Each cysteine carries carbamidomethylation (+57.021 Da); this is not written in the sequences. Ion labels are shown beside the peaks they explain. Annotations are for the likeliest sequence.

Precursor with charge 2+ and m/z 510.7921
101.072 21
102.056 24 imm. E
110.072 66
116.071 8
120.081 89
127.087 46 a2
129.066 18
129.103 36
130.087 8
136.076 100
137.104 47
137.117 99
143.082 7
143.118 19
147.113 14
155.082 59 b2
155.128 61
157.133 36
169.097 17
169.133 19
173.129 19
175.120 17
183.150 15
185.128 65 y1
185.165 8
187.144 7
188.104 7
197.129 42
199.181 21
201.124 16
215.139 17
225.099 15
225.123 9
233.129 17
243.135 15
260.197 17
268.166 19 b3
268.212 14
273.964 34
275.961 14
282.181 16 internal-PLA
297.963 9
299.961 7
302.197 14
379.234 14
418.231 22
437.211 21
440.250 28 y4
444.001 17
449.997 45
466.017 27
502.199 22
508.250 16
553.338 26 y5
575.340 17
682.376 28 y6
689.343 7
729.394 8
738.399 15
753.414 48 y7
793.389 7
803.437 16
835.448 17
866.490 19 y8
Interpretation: GPLAELPSAR(+10.01) [high, 90%]
Molecular formula: C38[13C]6H75N9[15N]4O14; Mass error: +5.6 ppm; Explained intensity: 23%; Backbone bonds with an ion: 6 of 9; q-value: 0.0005; Protein: 182 kDa tankyrase-1-binding protein (TNKS1BP1, Q9C0C2); Observed mass: 1019.570 Da; Residues whose order the peaks leave open: G1-P2, P7-A9

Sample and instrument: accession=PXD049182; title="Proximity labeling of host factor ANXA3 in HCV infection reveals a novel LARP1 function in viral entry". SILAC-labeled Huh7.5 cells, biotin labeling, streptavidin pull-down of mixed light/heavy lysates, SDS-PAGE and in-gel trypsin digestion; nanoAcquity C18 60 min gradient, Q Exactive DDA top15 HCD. Experimental condition: organism: Homo sapiens; hepatitis C virus; strain: Huh7.5; material: cell lysate streptavidin pull-down; extract: biotinylated proteins, streptavidin enrichment, in-gel trypsin digest. The digest was prepared with trypsin. These are HCD spectra acquired on Q Exactive.